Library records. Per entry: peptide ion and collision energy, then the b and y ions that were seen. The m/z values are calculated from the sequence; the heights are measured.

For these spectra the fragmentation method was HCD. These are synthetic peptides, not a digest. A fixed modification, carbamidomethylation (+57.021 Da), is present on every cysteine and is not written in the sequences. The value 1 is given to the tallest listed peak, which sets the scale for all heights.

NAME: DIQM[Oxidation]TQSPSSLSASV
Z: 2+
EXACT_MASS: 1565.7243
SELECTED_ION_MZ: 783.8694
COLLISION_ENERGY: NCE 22
Peak ProductMz INTENSITY label
1 747.388 1.00 y8
2 205.118 0.89 y2
3 820.351 0.88 b7
4 834.420 0.78 y9
5 733.319 0.71 b6
6 504.212 0.44 b4
7 363.187 0.40 y4
8 605.260 0.36 b5
9 357.177 0.33 b3
10 1204.551 0.27 b11
11 276.155 0.24 y3
12 1063.527 0.16 y11
13 1091.467 0.15 b10
14 1291.583 0.15 b12
15 1362.621 0.15 b13
16 962.479 0.13 y10
17 1004.435 0.12 b9
18 476.271 0.11 y5
19 1210.562 0.11 y12
20 563.304 0.10 y6
21 229.118 0.09 b2
22 118.086 0.05 y1
23 650.336 0.04 y7
24 917.403 0.03 b8

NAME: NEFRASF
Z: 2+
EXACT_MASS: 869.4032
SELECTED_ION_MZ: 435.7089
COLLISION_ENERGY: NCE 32
Peak ProductMz INTENSITY label
1 627.325 1.00 y5
2 166.086 0.59 y1
3 480.257 0.43 y4
4 756.367 0.22 y6
5 253.118 0.13 y2
6 244.093 0.06 b2
7 547.262 0.06 b4
8 618.299 0.06 b5
9 391.161 0.03 b3
10 705.331 0.03 b6

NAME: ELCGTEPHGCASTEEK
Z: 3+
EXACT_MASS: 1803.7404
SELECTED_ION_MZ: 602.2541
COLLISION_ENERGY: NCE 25
Peak ProductMz INTENSITY label
1 701.799 1.00 y13++
2 781.814 0.65 y14++
3 558.243 0.32 y10++
4 673.288 0.14 y12++
5 622.764 0.11 y11++
6 243.134 0.06 b2
7 509.717 0.06 y9++
8 276.155 0.03 y2
9 881.367 0.03 y8
10 1115.479 0.03 y10
11 403.165 0.02 b3
12 664.315 0.02 y6
13 593.278 0.01 y5
14 838.356 0.01 y15++

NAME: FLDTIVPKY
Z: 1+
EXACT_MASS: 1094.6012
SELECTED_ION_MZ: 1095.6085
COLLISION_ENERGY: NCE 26
Peak ProductMz INTENSITY label
1 407.229 1.00 y3
2 689.387 0.42 b6
3 590.318 0.35 b5
4 506.297 0.28 y4
5 477.234 0.20 b4
6 720.429 0.09 y6
7 376.187 0.07 b3
8 310.176 0.05 y2
9 619.381 0.03 y5
10 835.456 0.03 y7
11 261.160 0.02 b2
12 786.440 0.02 b7
13 914.535 0.02 b8

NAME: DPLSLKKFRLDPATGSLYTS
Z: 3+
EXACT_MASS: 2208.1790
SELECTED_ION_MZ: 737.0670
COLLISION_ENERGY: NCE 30
Peak ProductMz INTENSITY label
1 207.098 1.00 y2
2 920.520 0.93 b17++
3 863.978 0.63 b16++
4 1002.052 0.47 b18++
5 657.382 0.25 b11++
6 106.050 0.12 y1
7 820.462 0.12 b15++
8 413.203 0.11 b4
9 599.869 0.11 b10++
10 326.171 0.10 b3
11 213.087 0.09 b2
12 741.427 0.08 b13++
13 370.161 0.07 y3
14 1313.758 0.07 b11
15 791.951 0.06 b14++
16 526.287 0.04 b5
17 1052.575 0.03 b19++
18 654.382 0.02 b6
19 1198.731 0.02 b10
20 782.477 0.01 b7

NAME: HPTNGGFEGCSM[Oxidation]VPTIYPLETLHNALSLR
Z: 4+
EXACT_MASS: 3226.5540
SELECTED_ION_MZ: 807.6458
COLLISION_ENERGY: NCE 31
Peak ProductMz INTENSITY label
1 1363.769 1.00 y12
2 682.388 0.95 y12++
3 919.512 0.88 y16++
4 763.920 0.66 y13++
5 810.458 0.33 y7
6 420.685 0.29 b8++
7 711.321 0.29 b7
8 235.119 0.28 b2
9 840.363 0.28 b8
10 1024.590 0.26 y9
11 613.344 0.24 y16+++
12 1057.416 0.23 b10
13 897.385 0.22 b9
14 449.196 0.21 b9++
15 1526.833 0.20 y13
16 673.399 0.18 y6
17 1153.632 0.15 y10
18 870.986 0.14 y15++
19 1390.551 0.14 b13
20 175.119 0.12 y1
21 1291.483 0.12 b12
22 564.253 0.10 b6
23 1266.716 0.10 y11
24 820.462 0.09 y14++
25 923.542 0.08 y8
26 375.235 0.07 y3
27 633.862 0.07 y11++
28 969.046 0.07 y17++
29 356.164 0.06 b7++
30 559.356 0.06 y5
31 572.727 0.06 b11++
32 1144.448 0.06 b11
33 577.320 0.05 y10++
34 405.733 0.04 y7++
35 488.319 0.04 y4

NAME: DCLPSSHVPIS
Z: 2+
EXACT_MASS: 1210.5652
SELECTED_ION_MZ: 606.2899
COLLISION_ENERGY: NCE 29
Peak ProductMz INTENSITY label
1 276.065 1.00 b2
2 823.431 0.63 y8
3 896.393 0.21 b8
4 316.187 0.17 y3
5 389.149 0.16 b3
6 106.050 0.13 y1
7 497.227 0.13 b9++
8 936.515 0.11 y9
9 448.700 0.09 b8++
10 797.325 0.08 b7
11 412.219 0.05 y8++
12 219.134 0.04 y2
13 110.071 0.03 immonium H
14 468.761 0.03 y9++
15 726.378 0.03 y7
16 399.166 0.02 b7++
17 415.255 0.02 y4
18 1106.530 0.02 b10
19 639.346 0.01 y6

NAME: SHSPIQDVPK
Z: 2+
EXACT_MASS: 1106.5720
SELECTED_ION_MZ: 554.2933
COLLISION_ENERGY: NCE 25
Peak ProductMz INTENSITY label
1 225.098 1.00 b2
2 883.488 0.61 y8
3 796.456 0.51 y7
4 244.166 0.45 y2
5 312.130 0.41 b3
6 864.421 0.21 b8
7 343.234 0.12 y3
8 510.777 0.10 y9++
9 765.353 0.10 b7
10 147.113 0.02 y1
11 442.248 0.02 y8++
12 458.261 0.02 y4
13 522.267 0.02 b5
14 586.320 0.02 y5
15 383.180 0.01 b7++
16 650.326 0.01 b6

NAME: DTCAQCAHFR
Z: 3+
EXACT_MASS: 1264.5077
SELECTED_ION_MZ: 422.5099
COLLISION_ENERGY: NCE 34
Peak ProductMz INTENSITY label
1 175.119 1.00 y1
2 690.314 0.82 y5
3 322.187 0.61 y2
4 445.208 0.60 y7++
5 459.246 0.59 y3
6 530.283 0.56 y4
7 818.373 0.37 y6
8 345.661 0.33 y5++
9 217.082 0.31 b2
10 525.224 0.28 y8++
11 230.127 0.20 y3++
12 409.690 0.17 y6++
13 889.410 0.12 y7
14 265.645 0.07 y4++
15 377.113 0.02 b3

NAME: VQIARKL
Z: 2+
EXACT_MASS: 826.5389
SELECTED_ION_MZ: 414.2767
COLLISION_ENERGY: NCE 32
Peak ProductMz INTENSITY label
1 600.419 1.00 y5
2 487.335 0.40 y4
3 728.478 0.28 y6
4 228.134 0.24 b2
5 260.197 0.05 y2
6 132.102 0.04 y1
7 364.742 0.03 y6++
8 416.298 0.03 y3
9 300.713 0.02 y5++

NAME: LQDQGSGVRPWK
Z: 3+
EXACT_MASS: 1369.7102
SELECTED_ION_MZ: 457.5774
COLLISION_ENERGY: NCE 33
Peak ProductMz INTENSITY label
1 586.346 1.00 y4
2 629.320 0.39 y11++
3 293.677 0.32 y4++
4 886.489 0.23 y8
5 507.778 0.14 y9++
6 242.150 0.13 b2
7 333.192 0.13 y2
8 565.291 0.11 y10++
9 357.177 0.10 b3
10 742.436 0.10 y6
11 443.748 0.08 y8++
12 829.468 0.08 y7
13 147.113 0.05 y1
14 542.257 0.04 b5
15 415.238 0.03 y7++
16 686.310 0.03 b7
17 1014.548 0.03 y9
18 685.414 0.02 y5

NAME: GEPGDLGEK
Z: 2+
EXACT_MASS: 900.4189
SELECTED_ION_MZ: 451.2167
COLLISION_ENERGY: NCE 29
Peak ProductMz INTENSITY label
1 358.185 1.00 y7++
2 715.362 0.40 y7
3 618.309 0.18 y6
4 187.071 0.13 b2
5 446.261 0.07 y4
6 147.113 0.04 y1
7 333.177 0.04 y3
8 561.288 0.04 y5
9 569.257 0.04 b6